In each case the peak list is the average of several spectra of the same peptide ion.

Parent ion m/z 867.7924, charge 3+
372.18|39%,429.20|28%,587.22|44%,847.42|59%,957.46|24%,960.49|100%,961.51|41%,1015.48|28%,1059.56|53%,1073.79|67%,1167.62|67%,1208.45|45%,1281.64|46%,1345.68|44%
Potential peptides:
#1 LGPGMMITVDLQTGQVLENTEVKK (probable, 90%)
Intensity explained: 73%
Backbone bonds with an ion: 8 of 23
Peaks accounted for: 960.49 (y8); 1167.62 (y21(2+)); 1073.79 (y19(2+)); 847.42 (y7); 1059.56 (y9); 587.22 (b6); 1345.68 (y12); 961.51 (y8 M+1); 1015.48 (b10)

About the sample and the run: The sample under study is from Zea mays. Fragmentation was carried out by HCD. Fragment masses are of low resolution, good to about 0.5 m/z.